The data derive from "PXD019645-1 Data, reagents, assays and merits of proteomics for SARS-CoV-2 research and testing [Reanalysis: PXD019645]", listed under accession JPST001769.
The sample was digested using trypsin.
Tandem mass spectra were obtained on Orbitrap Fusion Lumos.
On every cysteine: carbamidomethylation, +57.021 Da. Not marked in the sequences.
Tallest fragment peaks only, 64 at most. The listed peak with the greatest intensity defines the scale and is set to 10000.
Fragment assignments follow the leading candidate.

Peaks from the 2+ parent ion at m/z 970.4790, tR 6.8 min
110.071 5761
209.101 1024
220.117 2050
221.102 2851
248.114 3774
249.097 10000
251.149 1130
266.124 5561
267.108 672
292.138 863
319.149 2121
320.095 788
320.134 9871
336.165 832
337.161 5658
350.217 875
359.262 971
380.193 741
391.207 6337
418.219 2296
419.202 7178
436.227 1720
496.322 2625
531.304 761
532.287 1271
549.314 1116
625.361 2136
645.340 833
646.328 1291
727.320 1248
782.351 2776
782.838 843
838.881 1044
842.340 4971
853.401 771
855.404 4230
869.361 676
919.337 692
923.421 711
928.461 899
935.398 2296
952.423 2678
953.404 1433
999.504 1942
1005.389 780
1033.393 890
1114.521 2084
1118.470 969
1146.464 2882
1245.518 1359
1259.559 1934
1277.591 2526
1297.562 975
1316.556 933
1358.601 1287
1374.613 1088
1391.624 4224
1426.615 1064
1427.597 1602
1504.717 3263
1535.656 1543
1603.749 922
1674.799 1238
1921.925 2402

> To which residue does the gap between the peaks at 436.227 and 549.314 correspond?
With a residue mass of 113.084, leucine or isoleucine (L/I) matches the gap of 113.087.

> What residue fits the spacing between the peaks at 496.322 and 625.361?
Peak-to-peak difference 129.039; matches glutamate (E), residue mass 129.043.

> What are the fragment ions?
110.071: immonium H, 209.101: internal-HA, 248.114: b(2)-H2O, 249.097: b(2)-NH3, 251.149: internal-HL, 266.124: b(2), 267.108: internal-EH, 319.149: b(3)-H2O, 320.134: b(3)-NH3, 337.161: b(3), 350.217: internal-HLV, 359.262: y(3), 380.193: internal-EHL, 418.219: b(4)-H2O, 419.202: b(4)-NH3, 436.227: b(4), 496.322: y(4), 531.304: b(5)-H2O, 532.287: b(5)-NH3, 549.314: b(5), 625.361: y(5), 645.340: b(6)-H2O, 646.328: b(6)-NH3, 782.351: b(14)-H2O++, 782.838: b(14)-NH3++, 838.881: b(15)-H2O++, 923.421: b(8)-H2O, 928.461: y(8), 999.504: y(9), 1114.521: y(10), 1277.591: y(11), 1297.562: b(12)-H2O, 1374.613: y(12)-NH3, 1391.624: y(12), 1426.615: b(13)-H2O, 1427.597: b(13)-NH3, 1504.717: y(13), 1674.799: y(15)

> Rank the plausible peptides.
QHAVINYDASTDEHLVK
Chance of being right: 99%